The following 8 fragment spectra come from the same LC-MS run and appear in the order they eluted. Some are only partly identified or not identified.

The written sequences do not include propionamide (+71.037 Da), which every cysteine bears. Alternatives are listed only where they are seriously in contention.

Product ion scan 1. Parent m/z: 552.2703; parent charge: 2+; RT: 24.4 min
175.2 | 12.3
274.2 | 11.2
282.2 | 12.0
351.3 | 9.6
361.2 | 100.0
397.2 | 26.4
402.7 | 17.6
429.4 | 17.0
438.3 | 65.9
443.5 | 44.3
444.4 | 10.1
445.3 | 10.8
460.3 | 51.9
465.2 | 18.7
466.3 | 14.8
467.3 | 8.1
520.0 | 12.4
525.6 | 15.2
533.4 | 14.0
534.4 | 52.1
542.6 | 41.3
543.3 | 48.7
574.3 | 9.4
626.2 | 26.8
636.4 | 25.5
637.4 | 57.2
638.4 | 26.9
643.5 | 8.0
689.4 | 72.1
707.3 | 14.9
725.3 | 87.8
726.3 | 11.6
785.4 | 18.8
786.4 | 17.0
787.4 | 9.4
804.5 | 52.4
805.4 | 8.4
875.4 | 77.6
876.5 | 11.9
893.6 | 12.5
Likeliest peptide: EVADN[Deamidated]NVSVR (80%) / EVADNN[Deamidated]VSVR (20%)
The peaks do not settle the modification site.
Ion assignments for the first candidate: y1 175.2 | y2 274.2 | b3-H2O 282.2 | y3 361.2 | b4-H2O 397.2 | y7++ 402.7 | y8-H2O++ 429.4 | y8++ 438.3 | y4 460.3 | p-H2O++ 543.3 | y5 574.3 | b6-H2O 626.2 | y6 689.4 | b7-H2O 725.3 | y7 804.5 | y7 isotope 805.4 | y8 875.4 | y8 isotope 876.5

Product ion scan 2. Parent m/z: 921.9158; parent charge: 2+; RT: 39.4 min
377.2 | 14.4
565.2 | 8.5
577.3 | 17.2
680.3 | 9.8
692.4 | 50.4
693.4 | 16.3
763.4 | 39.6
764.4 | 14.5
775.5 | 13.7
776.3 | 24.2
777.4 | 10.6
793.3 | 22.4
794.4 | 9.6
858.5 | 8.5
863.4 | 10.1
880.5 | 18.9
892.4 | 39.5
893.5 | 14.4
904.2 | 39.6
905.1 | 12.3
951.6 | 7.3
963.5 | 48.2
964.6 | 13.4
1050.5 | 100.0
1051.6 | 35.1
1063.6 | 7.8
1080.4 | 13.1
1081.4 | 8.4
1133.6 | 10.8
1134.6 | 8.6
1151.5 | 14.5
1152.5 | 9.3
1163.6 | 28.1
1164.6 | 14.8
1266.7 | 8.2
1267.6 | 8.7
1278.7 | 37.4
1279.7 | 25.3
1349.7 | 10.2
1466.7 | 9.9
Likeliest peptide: YENSADLSAEAN[Deamidated]SITEK (99%)
Precursor error: +0.2 ppm | Intensity explained: 90% | Cleavages seen: 10 of 16 | Residues whose order the peaks leave open: Y1-S4, S13-I14, T15-K17
Ion assignments: y3 377.2 | b5 565.2 | y5 577.3 | b6 680.3 | y6 692.4 | y6 isotope 693.4 | y7 763.4 | y7 isotope 764.4 | b7-NH3 776.3 | b7-NH3 isotope 777.4 | b7 793.3 | b7 isotope 794.4 | b8-NH3 863.4 | b8 880.5 | y8 892.4 | y8 isotope 893.5 | b9 951.6 | y9 963.5 | y9 isotope 964.6 | y10 1050.5 | y10 isotope 1051.6 | b10-NH3 1063.6 | b10 1080.4 | b10 isotope 1081.4 | b11-H2O 1133.6 | b11-H2O isotope 1134.6 | b11 1151.5 | b11 isotope 1152.5 | y11 1163.6 | y11 isotope 1164.6 | b12 1266.7 | y12 1278.7 | y12 isotope 1279.7 | y13 1349.7 | b14 1466.7

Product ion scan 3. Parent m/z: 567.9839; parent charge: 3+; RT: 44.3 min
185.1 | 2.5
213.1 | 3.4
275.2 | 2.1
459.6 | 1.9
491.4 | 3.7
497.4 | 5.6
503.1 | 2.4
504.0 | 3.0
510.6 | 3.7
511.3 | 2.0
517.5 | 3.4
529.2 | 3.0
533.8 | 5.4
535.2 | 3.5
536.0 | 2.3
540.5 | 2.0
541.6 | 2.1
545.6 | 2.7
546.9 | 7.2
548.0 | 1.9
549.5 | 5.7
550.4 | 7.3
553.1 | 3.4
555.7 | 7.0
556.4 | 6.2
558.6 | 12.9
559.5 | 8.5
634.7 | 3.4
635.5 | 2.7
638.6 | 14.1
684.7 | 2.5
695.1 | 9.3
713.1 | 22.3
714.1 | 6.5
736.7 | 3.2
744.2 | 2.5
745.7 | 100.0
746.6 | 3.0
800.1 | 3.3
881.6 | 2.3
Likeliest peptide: VITLNQN[Deamidated]GSVVSVDKK (80%)
Ion assignments: a2 185.1 | b2 213.1 | y2 275.2 | y10++ 517.5 | y12++ 638.6 | y13++ 695.1 | y14++ 745.7

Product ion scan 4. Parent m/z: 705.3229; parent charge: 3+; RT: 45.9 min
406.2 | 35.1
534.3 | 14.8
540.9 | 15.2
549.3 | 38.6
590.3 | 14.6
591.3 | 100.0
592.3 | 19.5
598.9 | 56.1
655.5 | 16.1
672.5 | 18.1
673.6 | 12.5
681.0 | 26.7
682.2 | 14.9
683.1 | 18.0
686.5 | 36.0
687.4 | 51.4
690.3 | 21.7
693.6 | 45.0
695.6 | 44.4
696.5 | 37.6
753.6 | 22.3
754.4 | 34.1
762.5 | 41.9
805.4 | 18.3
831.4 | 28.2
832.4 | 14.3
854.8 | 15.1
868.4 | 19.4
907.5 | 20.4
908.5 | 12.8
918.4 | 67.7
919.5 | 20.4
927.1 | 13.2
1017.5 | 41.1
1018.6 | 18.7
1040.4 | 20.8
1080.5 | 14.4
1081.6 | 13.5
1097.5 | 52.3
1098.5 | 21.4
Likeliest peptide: AKDNN[Deamidated]GGFIVGGDNYGQGSSR (80%) / AKDN[Deamidated]NGGFIVGGDNYGQGSSR (15%)
The peaks do not settle the modification site.
Ion assignments for the first candidate: y4 406.2 | y5 534.3 | y11++ 549.3 | y6 591.3 | y6 isotope 592.3 | y12++ 598.9 | y13++ 655.5 | b14++ 681.0 | y7 754.4 | b15++ 762.5 | b8 805.4 | b17++ 854.8 | y8 868.4 | b9 918.4 | b9 isotope 919.5 | b19++ 927.1 | b10 1017.5 | b10 isotope 1018.6 | y10 1040.4 | y11 1097.5 | y11 isotope 1098.5

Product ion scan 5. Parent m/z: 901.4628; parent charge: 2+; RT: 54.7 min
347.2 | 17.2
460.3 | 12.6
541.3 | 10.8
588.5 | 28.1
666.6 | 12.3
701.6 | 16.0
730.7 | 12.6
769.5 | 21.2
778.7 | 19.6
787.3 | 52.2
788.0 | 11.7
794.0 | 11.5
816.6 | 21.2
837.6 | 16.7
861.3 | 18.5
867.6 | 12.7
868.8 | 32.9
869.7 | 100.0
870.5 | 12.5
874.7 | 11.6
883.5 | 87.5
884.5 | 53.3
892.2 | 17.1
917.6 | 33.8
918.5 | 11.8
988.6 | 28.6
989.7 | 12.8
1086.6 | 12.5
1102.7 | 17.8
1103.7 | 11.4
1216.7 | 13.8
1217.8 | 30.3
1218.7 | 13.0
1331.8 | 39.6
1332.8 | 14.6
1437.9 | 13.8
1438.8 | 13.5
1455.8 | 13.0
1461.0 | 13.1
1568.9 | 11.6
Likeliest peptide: EVLEN[Deamidated]NNATDIQIISK (35%) / EVLENNN[Deamidated]ATDIQIISK (30%) / EVLENN[Deamidated]NATDIQIISK (25%)
The peaks do not settle the modification site.
Ion assignments for the first candidate: y3 347.2 | y4 460.3 | y5 588.5 | y12++ 666.6 | y6 701.6 | y14-H2O++ 778.7 | y14++ 787.3 | y7 816.6 | y8 917.6 | y8 isotope 918.5 | y9 988.6 | y9 isotope 989.7 | y10 1102.7 | y10 isotope 1103.7 | y11 1216.7 | y12 1331.8 | y12 isotope 1332.8 | b13 1455.8 | y13 1461.0 | b14 1568.9

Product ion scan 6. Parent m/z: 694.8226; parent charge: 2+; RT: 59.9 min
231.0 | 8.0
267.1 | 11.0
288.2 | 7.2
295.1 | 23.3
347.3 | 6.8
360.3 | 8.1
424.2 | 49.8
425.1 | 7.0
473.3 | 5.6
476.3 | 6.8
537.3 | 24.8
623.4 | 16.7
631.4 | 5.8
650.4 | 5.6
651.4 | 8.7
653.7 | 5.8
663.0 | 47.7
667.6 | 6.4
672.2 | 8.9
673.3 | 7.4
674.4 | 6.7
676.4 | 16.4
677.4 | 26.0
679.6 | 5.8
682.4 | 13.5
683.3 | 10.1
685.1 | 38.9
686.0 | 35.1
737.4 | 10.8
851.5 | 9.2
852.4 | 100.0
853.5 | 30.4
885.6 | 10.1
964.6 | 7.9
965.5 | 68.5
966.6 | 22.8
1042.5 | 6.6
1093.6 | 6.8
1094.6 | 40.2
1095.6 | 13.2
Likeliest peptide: M[Oxidation]FELN[Deamidated]NFESIK (55%) / M[Oxidation]FELNN[Deamidated]FESIK (40%)
The peaks do not settle the modification site.
Ion assignments for the first candidate: a2 267.1 | b2 295.1 | y3 347.3 | y6-H2O++ 360.3 | b3 424.2 | b3 isotope 425.1 | y4 476.3 | b4 537.3 | y5 623.4 | y6 737.4 | y7 852.4 | y7 isotope 853.5 | y8 965.5 | y8 isotope 966.6 | b8 1042.5 | y9 1094.6 | y9 isotope 1095.6

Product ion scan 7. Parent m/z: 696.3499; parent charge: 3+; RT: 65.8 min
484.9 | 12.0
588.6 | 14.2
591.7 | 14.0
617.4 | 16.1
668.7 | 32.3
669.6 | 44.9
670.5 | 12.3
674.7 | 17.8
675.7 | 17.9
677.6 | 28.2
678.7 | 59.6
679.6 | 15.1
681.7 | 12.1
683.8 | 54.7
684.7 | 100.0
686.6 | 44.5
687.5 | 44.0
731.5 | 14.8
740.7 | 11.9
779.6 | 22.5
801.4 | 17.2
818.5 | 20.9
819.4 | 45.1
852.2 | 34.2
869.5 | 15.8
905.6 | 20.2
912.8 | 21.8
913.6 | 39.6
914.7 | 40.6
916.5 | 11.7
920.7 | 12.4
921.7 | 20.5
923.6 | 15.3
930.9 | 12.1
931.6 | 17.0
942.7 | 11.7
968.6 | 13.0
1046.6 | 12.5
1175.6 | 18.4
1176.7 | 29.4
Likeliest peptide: LQN[Deamidated]GNIVEVLTSSNSNGPSR (65%) / LQNGN[Deamidated]IVEVLTSSNSNGPSR (15%)
The peaks do not settle the modification site.
Ion assignments for the first candidate: y6 617.4 | y13++ 674.7 | b13++ 678.7 | y7 731.5 | b15++ 779.6 | y8-NH3 801.4 | y8 818.5 | b8 869.5 | y9 905.6 | b18++ 913.6 | y18++ 923.6 | b9 968.6

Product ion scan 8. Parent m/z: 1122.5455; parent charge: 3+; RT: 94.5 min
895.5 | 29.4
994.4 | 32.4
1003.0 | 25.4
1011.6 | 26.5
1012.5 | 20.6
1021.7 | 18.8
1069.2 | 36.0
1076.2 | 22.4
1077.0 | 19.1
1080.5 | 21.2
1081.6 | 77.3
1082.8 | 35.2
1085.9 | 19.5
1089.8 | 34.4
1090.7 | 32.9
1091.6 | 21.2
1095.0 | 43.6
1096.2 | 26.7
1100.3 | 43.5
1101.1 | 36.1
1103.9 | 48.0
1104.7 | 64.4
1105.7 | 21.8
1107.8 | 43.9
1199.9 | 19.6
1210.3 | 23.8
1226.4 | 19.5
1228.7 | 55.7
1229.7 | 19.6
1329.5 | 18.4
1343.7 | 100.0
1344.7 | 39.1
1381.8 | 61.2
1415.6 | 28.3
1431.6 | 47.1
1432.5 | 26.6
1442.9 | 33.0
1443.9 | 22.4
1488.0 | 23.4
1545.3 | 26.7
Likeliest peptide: LYNLVNTQLDKLGDGDYVDFSVDYNLENK isolated at M+1 (85%)
Intensity explained: 46% | Cleavages seen: 8 of 28 | Residues whose order the peaks leave open: L1-N3, L4-V5, N6-Q8, L9-Y17, S21-V22, D23-K29
Ion assignments: y7 895.5 | b18++ 1011.6 | b19++ 1069.2 | y9 1081.6 | y9 isotope 1082.8 | y21++ 1210.3 | y10 1228.7 | y10 isotope 1229.7 | y11 1343.7 | y11 isotope 1344.7 | y24++ 1381.8 | b25++ or y25++ 1431.6 | y12 1442.9 | y12 isotope 1443.9 | y26++ 1488.0

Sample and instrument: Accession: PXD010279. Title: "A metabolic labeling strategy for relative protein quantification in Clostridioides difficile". The sample is from Clostridioides difficile 630. Recorded for this sample: strain: 630Δerm; material: cells; extract: cytosolic protein fraction; medium: brain heart infusion (BHI) complex medium; time: late exponential phase; internal standard: 15N-labelled cells grown on 15N-CDCM. Enzyme used for proteolysis: trypsin. The instrument in this experiment was LTQ Orbitrap Velos; ions were fragmented by CID. MS2 resolution: low (0.5 m/z tolerance).